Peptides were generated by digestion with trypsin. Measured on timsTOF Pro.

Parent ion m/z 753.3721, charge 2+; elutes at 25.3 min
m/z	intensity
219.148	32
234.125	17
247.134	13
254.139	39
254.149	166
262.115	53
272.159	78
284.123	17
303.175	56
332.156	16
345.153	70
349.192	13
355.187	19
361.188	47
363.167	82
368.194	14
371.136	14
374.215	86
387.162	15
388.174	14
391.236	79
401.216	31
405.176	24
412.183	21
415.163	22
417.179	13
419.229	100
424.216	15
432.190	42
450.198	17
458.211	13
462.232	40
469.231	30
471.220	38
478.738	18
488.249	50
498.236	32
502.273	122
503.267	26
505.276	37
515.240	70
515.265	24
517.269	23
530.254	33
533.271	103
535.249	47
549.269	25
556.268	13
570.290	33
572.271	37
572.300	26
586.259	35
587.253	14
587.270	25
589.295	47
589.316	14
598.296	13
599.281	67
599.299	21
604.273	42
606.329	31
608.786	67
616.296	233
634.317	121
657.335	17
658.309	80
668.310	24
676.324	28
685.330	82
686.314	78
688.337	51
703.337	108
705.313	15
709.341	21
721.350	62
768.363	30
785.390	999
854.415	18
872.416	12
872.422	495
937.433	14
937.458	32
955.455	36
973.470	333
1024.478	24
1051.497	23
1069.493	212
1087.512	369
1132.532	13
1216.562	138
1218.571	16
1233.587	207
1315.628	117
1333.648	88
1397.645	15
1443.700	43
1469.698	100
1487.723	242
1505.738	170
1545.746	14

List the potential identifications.
1) ATVFNTSPADQAQR: almost certain

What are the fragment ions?
785.39 [y7]; 872.42 [y8]; 1087.51 [y10]; 973.47 [y9]; 1069.49 [y10-H2O]; 1505.74 [parent]; 254.15 [b3-H2O]; 1216.56 [y11-H2O]; 502.27 [y4]; 634.32 [b6]; 1315.63 [y12-H2O]; 703.34 [b7-H2O]; 533.27 [b5]; 419.23 [b4]; 1333.65 [y12]; 374.22 [y3]; 363.17 [internal-FNT]; 391.24 [a4]; 272.16 [b3]; 345.15 [internal-FNT-H2O]; 608.79 [y11-H2O^2]; 721.35 [b7]; 303.18 [y2]; 688.34 [y6]; 361.19 [internal-VFN]; 535.25 [y10-H2O^2]; 462.23 [internal-TVFN]; 505.28 [a5]; 955.46 [y9-H2O]; 401.22 [b4-H2O]; 768.36 [y7-NH3]; 515.27 [b5-H2O]; 709.34 [y13-NH3^2]; 412.18 [internal-PADQ]; 854.42 [y8-H2O]; 284.12 [internal-PAD]; 450.20 [internal-FNTS]; 1132.53 [b11]; 872.42 [b9-NH3]